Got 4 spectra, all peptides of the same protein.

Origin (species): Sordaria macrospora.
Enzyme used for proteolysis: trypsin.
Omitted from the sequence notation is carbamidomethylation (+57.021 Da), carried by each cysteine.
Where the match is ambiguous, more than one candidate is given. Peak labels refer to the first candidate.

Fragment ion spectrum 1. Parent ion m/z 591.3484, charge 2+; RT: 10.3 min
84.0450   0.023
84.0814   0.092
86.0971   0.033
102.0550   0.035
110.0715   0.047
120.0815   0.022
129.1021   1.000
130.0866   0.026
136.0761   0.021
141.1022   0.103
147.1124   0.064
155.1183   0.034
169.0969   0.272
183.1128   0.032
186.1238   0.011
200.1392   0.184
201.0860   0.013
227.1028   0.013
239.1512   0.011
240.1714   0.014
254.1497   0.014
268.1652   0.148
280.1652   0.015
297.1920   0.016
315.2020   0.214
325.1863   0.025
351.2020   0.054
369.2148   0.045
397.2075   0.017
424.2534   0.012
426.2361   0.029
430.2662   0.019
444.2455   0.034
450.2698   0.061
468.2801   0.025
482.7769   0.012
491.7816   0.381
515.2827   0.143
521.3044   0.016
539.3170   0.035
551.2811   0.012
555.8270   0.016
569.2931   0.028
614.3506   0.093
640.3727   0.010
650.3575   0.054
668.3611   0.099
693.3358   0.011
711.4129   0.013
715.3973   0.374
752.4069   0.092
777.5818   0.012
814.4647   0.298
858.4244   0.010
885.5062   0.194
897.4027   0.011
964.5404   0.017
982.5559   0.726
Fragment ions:
147.11  y1 +K
315.20  y3 +PA
444.25  y4 +E
515.28  y5 +A
614.35  y6 +V
715.40  y7 +T
814.46  y8 +V
885.51  y9 +A
982.56  y10 +P
491.78  y10^2
555.83  y11^2 +K
200.14  b2 +AK
297.19  b3 +P
964.54  b10
482.78  b10^2
129.10  y1-H2O
130.09  y1-NH3
426.24  y4-H2O
183.11  b2-NH3
280.17  b3-NH3
351.20  b4-NH3
450.27  b5-NH3
141.10  internal PA-CO
169.10  internal PA
201.09  internal AE
227.10  internal EP
268.17  internal PAV
369.21  internal PAVT
397.21  internal VAEP
468.28  internal PAVTV
539.32  internal PAVTVA
84.05  immonium E-H2O
84.08  immonium K-NH3
102.06  immonium E
Hits:
1) AKPAVTVAEPAK: 0.99

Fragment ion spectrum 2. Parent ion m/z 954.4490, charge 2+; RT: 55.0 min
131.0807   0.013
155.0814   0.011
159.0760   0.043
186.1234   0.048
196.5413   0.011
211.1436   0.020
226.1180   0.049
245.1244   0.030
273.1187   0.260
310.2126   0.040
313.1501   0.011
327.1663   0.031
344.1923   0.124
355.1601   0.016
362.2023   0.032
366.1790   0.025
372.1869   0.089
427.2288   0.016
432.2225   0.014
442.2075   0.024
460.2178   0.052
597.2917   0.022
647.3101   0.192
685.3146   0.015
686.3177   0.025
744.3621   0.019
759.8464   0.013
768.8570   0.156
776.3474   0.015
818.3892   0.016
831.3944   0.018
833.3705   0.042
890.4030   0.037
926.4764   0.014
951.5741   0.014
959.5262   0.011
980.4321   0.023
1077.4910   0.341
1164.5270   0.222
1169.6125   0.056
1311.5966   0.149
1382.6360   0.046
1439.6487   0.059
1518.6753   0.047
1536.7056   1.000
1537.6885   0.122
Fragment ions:
647.31  y7
776.35  y8 +E
833.37  y9 +G
980.43  y10 +F
1077.49  y11 +P
1164.53  y12 +S
1311.60  y13 +F
1382.64  y14 +A
1439.65  y15 +G
1536.71  y16 +P
768.86  y16^2
818.39  y17^2 +V
159.08  b2 +SA
273.12  b3 +N
372.19  b4 +V
597.29  b7 +PGA
744.36  b8 +F
831.39  b9 +S
1518.68  y16-H2O
759.85  y16-H2O^2
355.16  b4-NH3
131.08  a2
245.12  a3
344.19  a4
155.08  internal PG
226.12  internal PGA
460.22  internal PGAFS
Hits:
1) SANVPGAFSPFGEPSGSGSR: 0.99

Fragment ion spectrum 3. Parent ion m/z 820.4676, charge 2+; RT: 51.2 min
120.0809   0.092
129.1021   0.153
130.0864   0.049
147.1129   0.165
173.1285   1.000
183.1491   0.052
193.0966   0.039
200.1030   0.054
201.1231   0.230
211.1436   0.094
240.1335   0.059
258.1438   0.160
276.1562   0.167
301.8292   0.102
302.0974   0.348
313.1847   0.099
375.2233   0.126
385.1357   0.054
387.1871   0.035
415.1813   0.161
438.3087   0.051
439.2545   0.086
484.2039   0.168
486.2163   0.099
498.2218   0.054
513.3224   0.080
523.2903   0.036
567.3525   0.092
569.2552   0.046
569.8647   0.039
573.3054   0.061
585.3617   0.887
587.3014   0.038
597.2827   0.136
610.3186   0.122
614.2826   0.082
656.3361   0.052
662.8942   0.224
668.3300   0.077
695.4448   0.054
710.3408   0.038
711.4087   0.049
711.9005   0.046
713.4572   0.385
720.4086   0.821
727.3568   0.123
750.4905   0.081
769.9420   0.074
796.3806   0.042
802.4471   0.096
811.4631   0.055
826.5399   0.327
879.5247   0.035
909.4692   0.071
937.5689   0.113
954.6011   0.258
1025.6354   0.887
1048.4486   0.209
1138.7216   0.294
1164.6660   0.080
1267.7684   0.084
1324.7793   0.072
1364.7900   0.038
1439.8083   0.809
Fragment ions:
147.11  y1 +K
276.16  y2 +E
375.22  y3 +V
585.36  y5 +PL
713.46  y6 +K
826.54  y7 +L
954.60  y8 +Q
1025.64  y9 +A
513.32  y9^2
1138.72  y10 +I
569.86  y10^2
1267.77  y11 +E
1324.78  y12 +G
662.89  y12^2
1439.81  y13 +N[Deamidated]
720.41  y13^2
769.94  y14^2 +V
201.12  b2 +TV
1364.79  b13
129.10  y1-H2O
130.09  y1-NH3
258.14  y2-H2O
567.35  y5-H2O
695.44  y6-H2O
937.57  y8-NH3
711.41  y13-H2O^2
711.90  y13-NH3^2
484.20  b5-H2O
597.28  b6-H2O
668.33  b7-H2O
796.38  b8-H2O
909.47  b9-H2O
173.13  a2
811.46  prec-H2O^2
183.15  internal PL-CO
200.10  internal AQ
211.14  internal PL
302.10  internal N[Deamidated]GE
313.18  internal IAQ
415.18  internal N[Deamidated]GEI
438.31  internal KPLV
439.25  internal PLVE
Hits:
1) TVN[Deamidated]GEIAQLKPLVEK: 0.99

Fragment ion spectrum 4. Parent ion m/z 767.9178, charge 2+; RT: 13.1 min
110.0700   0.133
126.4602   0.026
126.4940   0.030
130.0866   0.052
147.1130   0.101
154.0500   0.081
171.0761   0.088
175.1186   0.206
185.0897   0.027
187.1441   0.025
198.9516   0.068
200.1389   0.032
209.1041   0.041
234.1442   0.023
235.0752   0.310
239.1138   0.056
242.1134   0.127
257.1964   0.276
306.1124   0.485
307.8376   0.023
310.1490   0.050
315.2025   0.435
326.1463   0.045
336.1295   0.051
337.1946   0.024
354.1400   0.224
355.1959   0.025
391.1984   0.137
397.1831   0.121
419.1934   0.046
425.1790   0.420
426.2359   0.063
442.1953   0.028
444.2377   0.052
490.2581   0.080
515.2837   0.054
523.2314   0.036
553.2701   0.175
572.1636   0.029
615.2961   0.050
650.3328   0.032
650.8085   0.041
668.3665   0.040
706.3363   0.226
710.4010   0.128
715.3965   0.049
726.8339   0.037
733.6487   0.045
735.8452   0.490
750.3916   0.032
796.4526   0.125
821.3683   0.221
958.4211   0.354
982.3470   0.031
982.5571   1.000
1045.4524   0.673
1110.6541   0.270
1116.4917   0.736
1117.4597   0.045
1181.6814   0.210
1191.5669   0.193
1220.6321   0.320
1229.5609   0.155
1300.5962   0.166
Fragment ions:
147.11  y1 +K
315.20  y3 +PA
444.24  y4 +E
515.28  y5 +A
715.40  y7 +TV
982.56  y10 +PAV
1110.65  y11 +K
1181.68  y12 +A
710.40  y14^2 +TH
354.14  b3 +N[Deamidated]TH
425.18  b4 +A
553.27  b5 +K
650.33  b6 +P
1220.63  b12
130.09  y1-NH3
200.14  y2-H2O
426.24  y4-H2O
796.45  y8-H2O
336.13  b3-H2O
326.15  a3
397.18  a4
310.15  internal THA
110.07  immonium H
Hits:
1) N[Deamidated]THAKPAVTVAEPAK: 0.99

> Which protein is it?
EDE1 protein (SMACR_08160, A0A8S8ZCT8).

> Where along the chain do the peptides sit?
TVNGEIAQLKPLVEK (654-668), SANVPGAFSPFGEPSGSGSR (834-853), NTHAKPAVTVAEPAK (933-947), AKPAVTVAEPAK (936-947).

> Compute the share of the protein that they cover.
Coverage = 50/1332 residues = 4%.